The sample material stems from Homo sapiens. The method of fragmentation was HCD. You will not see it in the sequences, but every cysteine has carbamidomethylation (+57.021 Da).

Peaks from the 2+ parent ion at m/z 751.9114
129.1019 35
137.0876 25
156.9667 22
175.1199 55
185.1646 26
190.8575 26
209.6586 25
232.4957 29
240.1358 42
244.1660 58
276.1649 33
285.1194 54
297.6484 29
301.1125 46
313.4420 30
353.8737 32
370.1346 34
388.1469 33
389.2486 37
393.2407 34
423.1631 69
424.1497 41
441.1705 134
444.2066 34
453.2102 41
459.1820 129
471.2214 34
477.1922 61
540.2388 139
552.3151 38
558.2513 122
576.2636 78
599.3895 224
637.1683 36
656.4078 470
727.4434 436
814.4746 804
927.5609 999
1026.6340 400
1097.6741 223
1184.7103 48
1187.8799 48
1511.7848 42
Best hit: SSSGSAVLSAGPIITR
P(correct): 99%
Mods: none
Calculated mass: 1501.8100 Da
Precursor mass error: -1.2 ppm
Share of listed intensity explained: 78%
Protein match: Zona pellucida-like domain-containing protein 1 (ZPLD1, Q8TCW7)
Protein positions: 331-346
Species: Homo sapiens
What each peak is:
129.1019 35 n/a
137.0876 25 n/a
156.9667 22 n/a
175.1199 55 y1
185.1646 26 n/a
190.8575 26 n/a
209.6586 25 n/a
232.4957 29 n/a
240.1358 42 n/a
244.1660 58 n/a
276.1649 33 y2
285.1194 54 n/a
297.6484 29 n/a
301.1125 46 b4-H2O
313.4420 30 n/a
353.8737 32 n/a
370.1346 34 n/a
388.1469 33 b5-H2O
389.2486 37 y3
393.2407 34 n/a
423.1631 69 n/a
424.1497 41 n/a
441.1705 134 n/a
444.2066 34 n/a
453.2102 41 n/a
459.1820 129 b6-H2O
471.2214 34 n/a
477.1922 61 b6
540.2388 139 n/a
552.3151 38 n/a
558.2513 122 b7-H2O
576.2636 78 b7
599.3895 224 y5
637.1683 36 n/a
656.4078 470 y6
727.4434 436 y7
814.4746 804 y8
927.5609 999 y9
1026.6340 400 y10
1097.6741 223 y11
1184.7103 48 y12
1187.8799 48 n/a
1511.7848 42 n/a